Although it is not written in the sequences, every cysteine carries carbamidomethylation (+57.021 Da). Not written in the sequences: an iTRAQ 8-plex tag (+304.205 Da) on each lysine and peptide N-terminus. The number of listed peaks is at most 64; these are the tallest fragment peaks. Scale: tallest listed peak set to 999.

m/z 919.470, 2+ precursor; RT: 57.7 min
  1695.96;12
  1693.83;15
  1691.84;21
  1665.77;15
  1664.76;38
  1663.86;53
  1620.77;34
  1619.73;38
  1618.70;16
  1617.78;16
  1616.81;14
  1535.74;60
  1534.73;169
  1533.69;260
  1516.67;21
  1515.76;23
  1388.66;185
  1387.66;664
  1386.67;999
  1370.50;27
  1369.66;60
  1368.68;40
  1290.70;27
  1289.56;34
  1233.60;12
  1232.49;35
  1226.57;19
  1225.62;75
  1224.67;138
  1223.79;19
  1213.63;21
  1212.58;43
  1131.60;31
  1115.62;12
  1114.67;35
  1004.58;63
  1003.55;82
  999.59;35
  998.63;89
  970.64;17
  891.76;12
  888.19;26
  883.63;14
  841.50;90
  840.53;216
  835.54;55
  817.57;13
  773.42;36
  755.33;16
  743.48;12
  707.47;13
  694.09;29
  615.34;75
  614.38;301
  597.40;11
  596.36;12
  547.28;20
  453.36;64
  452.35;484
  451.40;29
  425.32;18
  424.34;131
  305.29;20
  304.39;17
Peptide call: FPGTQYPEPGGLDR
Conf.: very high, 99%
Runners-up: n/a
PTMs: only the fixed ones | Chemical formula: C76[13C]7H124N21[15N]O25 | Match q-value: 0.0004 | From protein: Similar to human chromosome 6 open reading frame 132 (C9h6orf132, A0A8I6A9H1) | Protein positions: 1093-1106 | Measured neutral mass: 1836.925 Da | Residues the ladder does not order: G3-T4, P7-E8, P9-D13
Assigned peaks: 614.38 y6, 840.53 y8 +PE, 1003.55 y9 +Y, 1131.60 y10 +Q, 1289.56 y12 +GT, 1386.67 y13 +P, 694.09 y13++, 452.35 b1 +F, 707.47 b4 +PGT, 835.54 b5 +Q, 998.63 b6 +Y, 1224.67 b8 +PE, 1663.86 b13, 1114.67 y10-NH3, 1368.68 y13-H2O, 1369.66 y13-NH3, 424.34 a1, 453.36 b1 13C, 615.34 y6 13C, 841.50 y8 13C, 999.59 b6 13C, 1004.58 y9 13C, 1115.62 y10-NH3 13C, 1225.62 b8 13C, 1290.70 y12 13C, 1370.50 y13-NH3 13C, 1387.66 y13 13C, 1664.76 b13 13C

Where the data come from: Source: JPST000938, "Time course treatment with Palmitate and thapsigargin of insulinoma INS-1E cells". Origin (species): Rattus rattus. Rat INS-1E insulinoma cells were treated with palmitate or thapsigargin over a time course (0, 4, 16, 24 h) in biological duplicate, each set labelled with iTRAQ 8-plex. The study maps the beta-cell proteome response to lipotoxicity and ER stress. The protease here was trypsin. Instrument used: LTQ Orbitrap Velos. Fragmentation used: CID. The fragment scans are low resolution (about ±0.5 m/z).